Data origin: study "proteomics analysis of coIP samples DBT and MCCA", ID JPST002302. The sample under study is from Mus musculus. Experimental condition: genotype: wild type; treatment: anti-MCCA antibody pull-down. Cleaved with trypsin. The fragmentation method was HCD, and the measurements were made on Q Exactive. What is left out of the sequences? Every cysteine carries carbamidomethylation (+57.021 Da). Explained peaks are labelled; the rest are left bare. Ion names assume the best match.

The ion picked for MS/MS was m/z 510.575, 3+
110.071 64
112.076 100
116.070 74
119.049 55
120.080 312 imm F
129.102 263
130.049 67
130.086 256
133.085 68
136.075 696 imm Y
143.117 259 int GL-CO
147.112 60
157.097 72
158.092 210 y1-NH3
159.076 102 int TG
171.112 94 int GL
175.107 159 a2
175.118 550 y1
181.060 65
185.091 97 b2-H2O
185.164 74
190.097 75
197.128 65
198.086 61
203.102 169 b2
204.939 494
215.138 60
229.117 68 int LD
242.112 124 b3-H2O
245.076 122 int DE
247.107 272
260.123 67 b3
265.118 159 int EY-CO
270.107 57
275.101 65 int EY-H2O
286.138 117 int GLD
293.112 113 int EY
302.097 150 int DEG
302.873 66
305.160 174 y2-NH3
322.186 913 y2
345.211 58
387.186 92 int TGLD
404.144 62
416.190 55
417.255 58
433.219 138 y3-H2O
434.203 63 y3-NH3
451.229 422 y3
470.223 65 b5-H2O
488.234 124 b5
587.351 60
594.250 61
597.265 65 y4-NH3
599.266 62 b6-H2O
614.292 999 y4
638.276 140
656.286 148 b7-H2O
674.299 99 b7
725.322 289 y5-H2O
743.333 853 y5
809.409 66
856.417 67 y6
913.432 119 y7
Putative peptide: TTGLDEGLEYEFR
Confidence: near certain, 99%
Monoisotopic mass: 1528.7046 Da
Intensity explained: 74%
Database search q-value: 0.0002
Source protein: Titin (Ttn, A2ASS6)